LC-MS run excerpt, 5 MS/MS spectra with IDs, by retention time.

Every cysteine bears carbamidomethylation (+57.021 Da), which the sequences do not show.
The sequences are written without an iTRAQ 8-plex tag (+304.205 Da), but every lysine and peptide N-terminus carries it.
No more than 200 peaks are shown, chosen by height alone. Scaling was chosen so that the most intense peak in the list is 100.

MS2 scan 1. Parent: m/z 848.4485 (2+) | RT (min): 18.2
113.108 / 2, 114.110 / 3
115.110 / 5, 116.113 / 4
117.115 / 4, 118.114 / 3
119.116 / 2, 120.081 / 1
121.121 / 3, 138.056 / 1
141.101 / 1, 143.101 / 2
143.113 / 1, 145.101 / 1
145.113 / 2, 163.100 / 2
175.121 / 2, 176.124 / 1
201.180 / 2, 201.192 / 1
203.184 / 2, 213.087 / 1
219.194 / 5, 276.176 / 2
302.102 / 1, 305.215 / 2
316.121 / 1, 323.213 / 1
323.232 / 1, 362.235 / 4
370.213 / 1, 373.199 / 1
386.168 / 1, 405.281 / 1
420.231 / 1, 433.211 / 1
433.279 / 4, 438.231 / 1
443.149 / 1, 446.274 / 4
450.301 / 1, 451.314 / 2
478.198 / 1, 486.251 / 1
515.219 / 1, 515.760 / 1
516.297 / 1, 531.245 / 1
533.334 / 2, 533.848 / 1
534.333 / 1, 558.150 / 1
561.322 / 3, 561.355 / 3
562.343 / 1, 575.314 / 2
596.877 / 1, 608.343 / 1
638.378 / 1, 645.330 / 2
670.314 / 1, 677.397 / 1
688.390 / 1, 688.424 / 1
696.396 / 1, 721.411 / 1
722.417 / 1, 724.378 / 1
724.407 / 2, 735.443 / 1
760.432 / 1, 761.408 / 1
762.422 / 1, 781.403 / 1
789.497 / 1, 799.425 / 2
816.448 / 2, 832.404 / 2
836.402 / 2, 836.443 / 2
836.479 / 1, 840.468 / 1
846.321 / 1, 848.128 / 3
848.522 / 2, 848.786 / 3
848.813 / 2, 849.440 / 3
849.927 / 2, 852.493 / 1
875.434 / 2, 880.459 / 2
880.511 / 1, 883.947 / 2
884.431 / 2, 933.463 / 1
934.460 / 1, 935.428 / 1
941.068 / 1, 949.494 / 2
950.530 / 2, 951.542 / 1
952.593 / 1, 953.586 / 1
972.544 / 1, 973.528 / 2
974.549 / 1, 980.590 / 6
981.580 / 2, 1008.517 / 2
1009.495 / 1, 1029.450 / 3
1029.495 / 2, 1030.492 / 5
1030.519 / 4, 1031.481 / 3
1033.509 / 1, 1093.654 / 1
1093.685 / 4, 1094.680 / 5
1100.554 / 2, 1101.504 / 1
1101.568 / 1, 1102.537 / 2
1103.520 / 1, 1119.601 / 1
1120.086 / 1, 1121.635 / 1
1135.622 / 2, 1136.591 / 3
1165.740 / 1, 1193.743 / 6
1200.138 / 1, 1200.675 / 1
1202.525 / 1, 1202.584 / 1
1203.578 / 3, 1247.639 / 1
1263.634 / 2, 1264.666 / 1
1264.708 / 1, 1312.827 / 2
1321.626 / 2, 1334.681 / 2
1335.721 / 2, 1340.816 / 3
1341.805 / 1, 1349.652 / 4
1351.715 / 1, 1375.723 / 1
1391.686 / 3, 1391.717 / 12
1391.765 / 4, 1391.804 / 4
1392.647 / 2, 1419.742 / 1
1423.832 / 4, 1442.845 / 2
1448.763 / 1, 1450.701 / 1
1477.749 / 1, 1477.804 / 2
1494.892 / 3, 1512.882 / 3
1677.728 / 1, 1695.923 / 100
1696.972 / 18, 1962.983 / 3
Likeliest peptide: GAQYGVQIETAVR
ID confidence: good, 90%
Other candidates: none
Mods: only the fixed ones
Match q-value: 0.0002
Fragment matches: 1695.923 = precursor, 115.110 = reporter ion, 433.279 = b2, 116.113 = reporter ion, 362.235 = b1, 117.115 = reporter ion, 446.274 = y4, 121.121 = reporter ion, 114.110 = reporter ion, 118.114 = reporter ion, 561.322 = b3, 175.121 = y1, 1008.517 = b7, 113.108 = reporter ion, 1135.622 = y10, 724.407 = b4, 1334.681 = y12, 880.459 = b6, 816.448 = y7, 1263.634 = y11, 119.116 = reporter ion, 305.215 = tag ion, 533.334 = a3, 575.314 = y5, 799.425 = y7-NH3, 696.396 = a4, 972.544 = y9, 1351.715 = b10, 405.281 = a2, 781.403 = b5, 688.390 = y6, 1121.635 = b8, 534.333 = a3 M+1, 852.493 = a6
Another precursor seems to contribute: KNEIVFTAPTGEEINNR, 3+, precursor 847.45. Ions: 645.330 = y5, 980.590 = b3, 1029.495 = y9, 1093.685 = b4

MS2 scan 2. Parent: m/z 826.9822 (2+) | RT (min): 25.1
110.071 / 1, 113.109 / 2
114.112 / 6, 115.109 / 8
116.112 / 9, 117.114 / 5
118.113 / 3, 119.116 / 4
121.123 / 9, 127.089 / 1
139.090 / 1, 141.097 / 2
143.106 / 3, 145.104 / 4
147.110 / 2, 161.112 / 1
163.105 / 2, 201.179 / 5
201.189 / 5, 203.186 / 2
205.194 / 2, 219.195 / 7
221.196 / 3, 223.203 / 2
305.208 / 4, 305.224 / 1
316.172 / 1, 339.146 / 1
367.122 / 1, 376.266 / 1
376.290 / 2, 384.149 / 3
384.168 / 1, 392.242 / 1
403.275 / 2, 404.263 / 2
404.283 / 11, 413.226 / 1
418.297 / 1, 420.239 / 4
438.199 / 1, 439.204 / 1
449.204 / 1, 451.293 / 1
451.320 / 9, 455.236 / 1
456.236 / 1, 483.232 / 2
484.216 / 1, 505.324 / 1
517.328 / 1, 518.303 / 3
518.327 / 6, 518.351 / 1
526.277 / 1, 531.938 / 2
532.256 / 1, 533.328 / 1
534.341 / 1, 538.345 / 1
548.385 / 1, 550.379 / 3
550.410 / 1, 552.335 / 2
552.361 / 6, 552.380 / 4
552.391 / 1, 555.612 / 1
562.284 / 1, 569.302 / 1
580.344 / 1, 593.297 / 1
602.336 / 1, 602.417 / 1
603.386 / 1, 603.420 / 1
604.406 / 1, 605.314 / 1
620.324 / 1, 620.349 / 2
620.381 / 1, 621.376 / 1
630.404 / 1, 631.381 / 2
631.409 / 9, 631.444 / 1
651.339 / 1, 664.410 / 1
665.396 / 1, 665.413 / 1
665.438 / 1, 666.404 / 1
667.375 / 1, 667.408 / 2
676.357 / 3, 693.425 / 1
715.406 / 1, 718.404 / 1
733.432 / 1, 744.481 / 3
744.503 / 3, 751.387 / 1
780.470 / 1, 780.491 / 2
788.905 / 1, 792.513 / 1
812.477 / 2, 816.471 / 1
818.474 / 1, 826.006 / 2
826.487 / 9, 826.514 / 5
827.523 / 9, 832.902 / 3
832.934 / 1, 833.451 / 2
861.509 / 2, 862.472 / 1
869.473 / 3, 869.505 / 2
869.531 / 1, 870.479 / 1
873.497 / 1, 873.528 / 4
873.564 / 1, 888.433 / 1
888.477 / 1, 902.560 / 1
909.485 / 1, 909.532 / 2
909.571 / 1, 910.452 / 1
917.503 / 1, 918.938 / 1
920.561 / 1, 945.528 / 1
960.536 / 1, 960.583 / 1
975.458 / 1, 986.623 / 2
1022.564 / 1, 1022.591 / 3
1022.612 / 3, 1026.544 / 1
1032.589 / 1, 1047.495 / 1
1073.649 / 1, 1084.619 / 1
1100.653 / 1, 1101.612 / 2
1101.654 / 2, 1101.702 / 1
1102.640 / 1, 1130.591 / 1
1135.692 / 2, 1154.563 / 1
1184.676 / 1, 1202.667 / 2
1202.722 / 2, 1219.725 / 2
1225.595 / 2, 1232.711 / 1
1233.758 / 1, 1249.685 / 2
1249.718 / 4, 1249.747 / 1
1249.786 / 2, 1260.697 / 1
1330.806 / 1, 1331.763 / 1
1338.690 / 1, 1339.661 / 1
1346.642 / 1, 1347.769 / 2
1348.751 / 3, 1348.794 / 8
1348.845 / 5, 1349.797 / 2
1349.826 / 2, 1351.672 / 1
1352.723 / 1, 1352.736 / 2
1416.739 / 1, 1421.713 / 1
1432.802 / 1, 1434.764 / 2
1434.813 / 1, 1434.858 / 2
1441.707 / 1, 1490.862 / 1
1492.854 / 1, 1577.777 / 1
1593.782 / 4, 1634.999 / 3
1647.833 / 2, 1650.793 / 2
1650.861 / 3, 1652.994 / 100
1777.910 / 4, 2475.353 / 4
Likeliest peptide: VNIIELDTK
ID confidence: firm, 99%
Other candidates: none
Mods: only the fixed ones
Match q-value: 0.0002
Fragment matches: 1652.994 = precursor, 404.283 = b1, 451.320 = y1, 116.112 = reporter ion, 631.409 = b3, 115.109 = reporter ion, 552.361 = y2, 518.327 = b2, 114.112 = reporter ion, 117.114 = reporter ion, 873.528 = b5, 1249.718 = y8, 305.208 = tag ion, 119.116 = reporter ion, 118.113 = reporter ion, 1022.612 = y6, 744.481 = b4, 909.532 = y5, 1101.654 = b7, 376.290 = a1, 113.109 = reporter ion, 986.623 = b6, 1135.692 = y7, 667.408 = y3, 1202.667 = b8, 780.491 = y4, 818.474 = precursor-NH3²⁺, 603.420 = a3, 1073.649 = a7, 534.341 = y2-H2O, 1102.640 = b7 M+1, 1232.711 = y8-NH3, 1184.676 = b8-H2O, 1084.619 = b7-NH3

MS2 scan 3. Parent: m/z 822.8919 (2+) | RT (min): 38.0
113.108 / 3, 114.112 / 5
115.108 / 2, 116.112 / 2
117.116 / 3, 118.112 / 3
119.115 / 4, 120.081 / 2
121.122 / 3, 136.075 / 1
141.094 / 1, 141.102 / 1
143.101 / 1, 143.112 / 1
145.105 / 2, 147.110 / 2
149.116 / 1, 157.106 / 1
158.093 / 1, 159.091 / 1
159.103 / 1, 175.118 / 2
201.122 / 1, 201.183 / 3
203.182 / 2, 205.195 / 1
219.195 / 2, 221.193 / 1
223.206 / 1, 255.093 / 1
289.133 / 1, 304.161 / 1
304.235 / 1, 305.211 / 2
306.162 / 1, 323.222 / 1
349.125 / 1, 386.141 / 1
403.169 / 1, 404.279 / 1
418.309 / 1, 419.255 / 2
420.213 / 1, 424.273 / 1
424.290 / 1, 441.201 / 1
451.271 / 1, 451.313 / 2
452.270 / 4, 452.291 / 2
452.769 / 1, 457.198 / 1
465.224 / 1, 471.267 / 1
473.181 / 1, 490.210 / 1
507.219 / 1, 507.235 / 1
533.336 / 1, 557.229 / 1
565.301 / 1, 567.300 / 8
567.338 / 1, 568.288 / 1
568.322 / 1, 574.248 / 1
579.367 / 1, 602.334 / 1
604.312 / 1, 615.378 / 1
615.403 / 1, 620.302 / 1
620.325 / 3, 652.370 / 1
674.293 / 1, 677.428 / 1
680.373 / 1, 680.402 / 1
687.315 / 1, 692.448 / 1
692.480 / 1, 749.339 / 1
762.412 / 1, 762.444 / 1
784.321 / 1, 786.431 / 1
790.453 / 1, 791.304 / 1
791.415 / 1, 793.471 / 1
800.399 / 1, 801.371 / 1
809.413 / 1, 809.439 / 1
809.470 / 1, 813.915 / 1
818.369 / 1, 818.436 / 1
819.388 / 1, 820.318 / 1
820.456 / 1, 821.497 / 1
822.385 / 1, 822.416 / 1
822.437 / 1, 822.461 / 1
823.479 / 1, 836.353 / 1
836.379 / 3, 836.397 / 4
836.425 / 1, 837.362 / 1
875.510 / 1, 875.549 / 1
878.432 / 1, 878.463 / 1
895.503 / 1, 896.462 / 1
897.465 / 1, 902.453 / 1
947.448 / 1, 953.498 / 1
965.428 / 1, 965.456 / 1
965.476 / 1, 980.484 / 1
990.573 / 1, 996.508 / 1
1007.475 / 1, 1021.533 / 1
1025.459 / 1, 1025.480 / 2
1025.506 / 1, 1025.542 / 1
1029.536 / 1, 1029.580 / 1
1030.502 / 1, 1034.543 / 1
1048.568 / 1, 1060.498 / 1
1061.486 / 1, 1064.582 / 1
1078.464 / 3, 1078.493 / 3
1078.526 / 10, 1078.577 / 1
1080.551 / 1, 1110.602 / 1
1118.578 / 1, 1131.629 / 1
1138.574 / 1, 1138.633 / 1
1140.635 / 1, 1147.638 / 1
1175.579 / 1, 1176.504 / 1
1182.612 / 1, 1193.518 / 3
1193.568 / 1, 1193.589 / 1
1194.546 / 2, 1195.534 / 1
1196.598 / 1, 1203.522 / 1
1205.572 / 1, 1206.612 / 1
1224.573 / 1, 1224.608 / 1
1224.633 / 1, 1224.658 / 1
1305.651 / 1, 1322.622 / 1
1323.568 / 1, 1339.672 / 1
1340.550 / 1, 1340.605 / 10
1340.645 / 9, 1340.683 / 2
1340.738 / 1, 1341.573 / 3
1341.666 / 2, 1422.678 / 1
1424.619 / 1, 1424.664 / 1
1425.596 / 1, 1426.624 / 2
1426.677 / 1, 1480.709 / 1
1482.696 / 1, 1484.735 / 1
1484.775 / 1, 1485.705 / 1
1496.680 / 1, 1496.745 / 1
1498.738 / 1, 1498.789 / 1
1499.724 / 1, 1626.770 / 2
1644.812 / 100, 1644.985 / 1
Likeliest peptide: FDLESELSNMR
ID confidence: firm, 99%
Other candidates: none
Mods: only the fixed ones
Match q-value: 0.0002
Fragment matches: 1644.812 = precursor, 1078.526 = y9, 567.300 = b2, 114.112 = reporter ion, 836.397 = y7, 119.115 = reporter ion, 121.122 = reporter ion, 117.116 = reporter ion, 620.325 = y5, 118.112 = reporter ion, 113.108 = reporter ion, 115.108 = reporter ion, 175.118 = y1, 305.211 = tag ion, 116.112 = reporter ion, 452.291 = b1, 809.439 = b4, 1025.506 = b6, 965.428 = y8, 680.402 = b3, 507.235 = y4, 424.273 = a1, 1193.568 = y10, 878.463 = b5-H2O, 306.162 = y2, 289.133 = y2-NH3, 813.915 = precursor-H2O²⁺, 947.448 = y8-H2O, 791.415 = b4-H2O, 1322.622 = b9-NH3, 1176.504 = y10-NH3, 1060.498 = y9-H2O, 1138.574 = b7, 403.169 = y3-NH3, 1007.475 = b6-H2O, 157.106 = y1-H2O, 749.339 = y6, 158.093 = y1-NH3, 602.334 = y5-H2O, 1175.579 = y10-H2O, 819.388 = y7-NH3, 420.213 = y3, 818.369 = y7-H2O, 490.210 = y4-NH3, 1339.672 = b9, 896.462 = b5, 1110.602 = a7, 1061.486 = y9-NH3

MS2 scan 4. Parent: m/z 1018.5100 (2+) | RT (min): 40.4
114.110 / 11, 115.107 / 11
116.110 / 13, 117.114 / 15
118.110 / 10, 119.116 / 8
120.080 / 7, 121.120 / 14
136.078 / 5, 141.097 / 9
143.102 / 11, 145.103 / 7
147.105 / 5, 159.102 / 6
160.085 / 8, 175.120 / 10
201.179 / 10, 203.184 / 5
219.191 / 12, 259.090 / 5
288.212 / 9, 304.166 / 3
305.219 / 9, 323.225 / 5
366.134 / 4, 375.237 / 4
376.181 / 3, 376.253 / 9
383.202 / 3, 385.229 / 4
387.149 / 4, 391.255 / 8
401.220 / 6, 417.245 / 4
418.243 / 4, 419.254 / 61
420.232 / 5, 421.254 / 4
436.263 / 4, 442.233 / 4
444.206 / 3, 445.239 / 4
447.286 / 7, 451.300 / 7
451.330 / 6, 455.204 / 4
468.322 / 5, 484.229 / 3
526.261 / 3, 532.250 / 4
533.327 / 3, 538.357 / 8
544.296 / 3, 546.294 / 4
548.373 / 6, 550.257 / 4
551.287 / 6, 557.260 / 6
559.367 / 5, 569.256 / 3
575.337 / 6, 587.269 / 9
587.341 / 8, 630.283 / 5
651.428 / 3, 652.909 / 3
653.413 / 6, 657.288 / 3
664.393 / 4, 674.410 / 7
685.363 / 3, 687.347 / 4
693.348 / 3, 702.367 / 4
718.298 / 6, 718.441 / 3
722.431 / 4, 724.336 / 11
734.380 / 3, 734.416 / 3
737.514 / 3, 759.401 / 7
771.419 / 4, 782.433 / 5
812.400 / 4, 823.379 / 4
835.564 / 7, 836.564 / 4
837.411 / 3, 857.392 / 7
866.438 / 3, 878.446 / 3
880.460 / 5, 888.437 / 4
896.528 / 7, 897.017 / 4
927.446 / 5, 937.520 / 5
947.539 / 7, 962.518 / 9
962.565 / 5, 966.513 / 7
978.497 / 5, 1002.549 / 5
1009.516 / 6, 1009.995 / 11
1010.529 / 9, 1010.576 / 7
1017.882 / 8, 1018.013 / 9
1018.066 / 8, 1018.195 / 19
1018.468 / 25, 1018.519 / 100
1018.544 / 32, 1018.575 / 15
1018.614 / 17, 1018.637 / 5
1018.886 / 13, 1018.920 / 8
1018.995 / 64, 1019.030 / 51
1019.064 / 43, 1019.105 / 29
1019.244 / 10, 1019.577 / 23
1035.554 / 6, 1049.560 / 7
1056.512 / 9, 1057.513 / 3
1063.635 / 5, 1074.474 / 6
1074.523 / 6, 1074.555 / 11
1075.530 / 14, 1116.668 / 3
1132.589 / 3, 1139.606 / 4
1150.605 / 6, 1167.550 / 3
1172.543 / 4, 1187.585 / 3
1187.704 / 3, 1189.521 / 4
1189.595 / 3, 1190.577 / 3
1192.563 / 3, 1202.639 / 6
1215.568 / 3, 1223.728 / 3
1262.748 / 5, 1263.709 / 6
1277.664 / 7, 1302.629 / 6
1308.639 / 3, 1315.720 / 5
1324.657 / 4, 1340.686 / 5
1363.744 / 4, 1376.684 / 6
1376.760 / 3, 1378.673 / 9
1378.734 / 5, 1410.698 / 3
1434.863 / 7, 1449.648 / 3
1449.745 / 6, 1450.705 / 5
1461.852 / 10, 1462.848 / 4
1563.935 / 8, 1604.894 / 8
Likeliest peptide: NPAFLDWEVNEELR
ID confidence: firm, 99%
Other candidates: none
Mods: only the fixed ones
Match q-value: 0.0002
Fragment matches: 1018.519 = precursor²⁺, 419.254 = b1, 117.114 = reporter ion, 121.120 = reporter ion, 116.110 = reporter ion, 114.110 = reporter ion, 1009.995 = precursor-NH3²⁺, 115.107 = reporter ion, 175.120 = y1, 118.110 = reporter ion, 1056.512 = y8-H2O, 288.212 = y2, 962.518 = b6, 119.116 = reporter ion, 391.255 = a1, 587.341 = b3, 759.401 = y6, 1277.664 = b8, 1449.745 = y11, 1009.516 = precursor-H2O²⁺, 1074.523 = y8, 1302.629 = y10, 1376.684 = b9, 559.367 = a3, 1189.521 = y9, 417.245 = y3, 546.294 = y4, 888.437 = y7, 1172.543 = y9-NH3, 734.416 = b4, 376.181 = int. FLD, 1057.513 = y8-H2O M+1

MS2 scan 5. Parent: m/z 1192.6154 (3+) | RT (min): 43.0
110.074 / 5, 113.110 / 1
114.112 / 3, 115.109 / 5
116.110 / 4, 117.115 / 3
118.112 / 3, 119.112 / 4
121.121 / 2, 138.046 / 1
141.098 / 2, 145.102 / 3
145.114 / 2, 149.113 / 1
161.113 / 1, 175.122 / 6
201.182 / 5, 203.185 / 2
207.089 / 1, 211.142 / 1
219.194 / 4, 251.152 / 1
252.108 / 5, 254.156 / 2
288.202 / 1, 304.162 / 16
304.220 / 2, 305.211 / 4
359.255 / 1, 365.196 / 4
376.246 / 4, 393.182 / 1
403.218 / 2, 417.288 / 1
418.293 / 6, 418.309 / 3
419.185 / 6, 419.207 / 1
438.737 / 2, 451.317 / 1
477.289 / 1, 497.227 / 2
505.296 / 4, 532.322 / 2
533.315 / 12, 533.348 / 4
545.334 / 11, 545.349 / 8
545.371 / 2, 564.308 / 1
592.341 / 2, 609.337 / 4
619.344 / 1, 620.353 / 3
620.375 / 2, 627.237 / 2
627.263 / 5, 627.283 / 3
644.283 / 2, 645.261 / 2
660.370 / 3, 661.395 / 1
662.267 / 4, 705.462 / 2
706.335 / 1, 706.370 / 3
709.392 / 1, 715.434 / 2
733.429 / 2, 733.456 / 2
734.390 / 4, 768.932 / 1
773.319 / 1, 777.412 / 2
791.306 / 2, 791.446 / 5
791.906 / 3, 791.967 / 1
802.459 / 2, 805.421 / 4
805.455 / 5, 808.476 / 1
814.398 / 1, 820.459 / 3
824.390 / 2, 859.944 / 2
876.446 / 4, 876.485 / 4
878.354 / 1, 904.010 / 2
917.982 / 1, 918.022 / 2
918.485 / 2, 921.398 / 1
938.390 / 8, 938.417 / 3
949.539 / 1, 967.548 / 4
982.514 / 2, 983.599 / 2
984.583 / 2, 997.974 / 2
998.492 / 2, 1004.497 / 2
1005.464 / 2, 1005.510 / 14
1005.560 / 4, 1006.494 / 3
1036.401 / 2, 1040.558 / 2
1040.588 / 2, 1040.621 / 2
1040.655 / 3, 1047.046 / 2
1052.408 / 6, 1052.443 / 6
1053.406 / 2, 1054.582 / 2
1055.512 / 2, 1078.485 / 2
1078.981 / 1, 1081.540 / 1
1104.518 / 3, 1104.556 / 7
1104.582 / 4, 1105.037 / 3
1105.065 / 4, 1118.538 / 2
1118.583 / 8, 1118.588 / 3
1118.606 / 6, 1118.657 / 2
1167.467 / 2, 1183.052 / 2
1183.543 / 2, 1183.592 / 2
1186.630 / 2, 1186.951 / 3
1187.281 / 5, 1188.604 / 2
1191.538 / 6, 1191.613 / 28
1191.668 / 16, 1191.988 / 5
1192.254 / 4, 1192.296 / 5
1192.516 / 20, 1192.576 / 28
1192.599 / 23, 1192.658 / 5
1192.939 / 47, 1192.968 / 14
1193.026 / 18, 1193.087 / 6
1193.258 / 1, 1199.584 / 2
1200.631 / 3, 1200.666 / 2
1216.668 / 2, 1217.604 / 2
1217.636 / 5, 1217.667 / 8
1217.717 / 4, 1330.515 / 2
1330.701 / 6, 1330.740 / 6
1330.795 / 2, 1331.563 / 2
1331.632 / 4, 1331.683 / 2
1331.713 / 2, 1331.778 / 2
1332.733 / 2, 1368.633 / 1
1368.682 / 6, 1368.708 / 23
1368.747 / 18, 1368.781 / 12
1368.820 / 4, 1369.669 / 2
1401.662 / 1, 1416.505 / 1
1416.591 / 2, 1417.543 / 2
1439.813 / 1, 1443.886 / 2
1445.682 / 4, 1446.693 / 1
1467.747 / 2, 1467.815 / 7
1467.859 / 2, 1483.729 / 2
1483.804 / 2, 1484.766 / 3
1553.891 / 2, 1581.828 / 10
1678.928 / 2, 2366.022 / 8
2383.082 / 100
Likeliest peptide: AESNVAELVIHNPGVEEDPACGPLIDSVALR
ID confidence: firm, 99%
Other candidates: none
Mods: only the fixed ones
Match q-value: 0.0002
Fragment matches: 1192.939 = precursor³⁺ M+1, 1192.599 = precursor³⁺, 1368.747 = y13, 1005.510 = b7, 545.334 = y5, 1581.828 = b12, 1217.667 = b9, 1467.815 = b11, 1104.556 = b18²⁺, 1118.606 = b8, 1330.740 = b10, 175.122 = y1, 791.446 = b12²⁺, 110.074 = imm H, 1187.281 = precursor-H2O³⁺ M+2, 115.109 = reporter ion, 627.263 = int. PGVEED, 505.296 = b2, 119.112 = reporter ion, 376.246 = b1, 805.421 = b5, 116.110 = reporter ion, 365.196 = int. IHN, 305.211 = tag ion, 734.390 = b11²⁺, 1105.065 = b18²⁺ M+1, 876.485 = b6, 114.112 = reporter ion, 706.370 = b4, 1200.631 = y11, 660.370 = y6, 1186.951 = precursor-H2O³⁺ M+1, 117.115 = reporter ion, 118.112 = reporter ion, 1040.621 = y10, 121.121 = reporter ion, 1483.729 = y14, 1188.604 = b20²⁺, 1678.928 = b13, 1183.592 = y11-NH3, 997.974 = y19²⁺, 983.599 = y9, 1186.630 = precursor-H2O³⁺, 982.514 = b16²⁺, 998.492 = y19²⁺ M+1, 859.944 = b14-NH3²⁺, 592.341 = b3, 1047.046 = b17²⁺, 918.022 = b15²⁺, 1439.813 = a11, 113.110 = reporter ion, 564.308 = a3, 477.289 = a2, 288.202 = y2

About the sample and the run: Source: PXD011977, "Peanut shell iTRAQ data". Sample source (organism): Arachis hypogaea. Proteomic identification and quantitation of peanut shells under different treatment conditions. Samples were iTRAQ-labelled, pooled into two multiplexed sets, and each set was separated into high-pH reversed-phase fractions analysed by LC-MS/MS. Experimental condition: run type: fraction series; material: shell; extract: high-pH reversed-phase peptide fraction; itraq channels: mixed treatment conditions. Digestion of the proteins employed trypsin. The instrument in this experiment was TripleTOF 5600.